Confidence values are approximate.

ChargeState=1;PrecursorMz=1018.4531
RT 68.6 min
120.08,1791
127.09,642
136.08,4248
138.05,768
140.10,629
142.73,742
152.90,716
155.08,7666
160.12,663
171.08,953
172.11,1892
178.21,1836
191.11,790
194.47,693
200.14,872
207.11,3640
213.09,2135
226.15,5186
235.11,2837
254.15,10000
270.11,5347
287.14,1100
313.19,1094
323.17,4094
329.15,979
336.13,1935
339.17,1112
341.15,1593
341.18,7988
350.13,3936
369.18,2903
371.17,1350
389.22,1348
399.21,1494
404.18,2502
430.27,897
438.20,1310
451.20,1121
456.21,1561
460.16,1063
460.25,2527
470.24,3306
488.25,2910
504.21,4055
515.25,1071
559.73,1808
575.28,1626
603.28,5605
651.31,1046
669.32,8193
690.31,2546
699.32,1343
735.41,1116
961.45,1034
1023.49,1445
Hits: {"YADPGVSFY": "99%"}
Elemental formula: C49H63N9O15 | Precursor mass error: +1.4 ppm | Matched intensity: 54% | Source protein: Maturin (MTURN, Q8N3F0) | Organism: Homo sapiens | Stretches of unproven order: Y1-A2, P4-G5, F8-Y9
Peaks accounted for: imm F (120.08), imm Y (136.08), a2 (207.11), b2 (235.11), PGV internal (254.15), DPG internal (270.11), y2 (329.15), ADPG internal (341.15), PGVS internal (341.18), b3 (350.13), DPGV internal (369.18), PGVSF internal (488.25), b5 (504.21), y4 (515.25), a6 (575.28), b6 (603.28), y6-H2O (651.31), y6 (669.32), b7 (690.31)

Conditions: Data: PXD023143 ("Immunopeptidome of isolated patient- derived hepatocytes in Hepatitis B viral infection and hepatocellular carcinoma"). Material from Homo sapiens was analysed. These are peptides measured without any protease digest. Instrument: Orbitrap Fusion Lumos (fragmentation by HCD).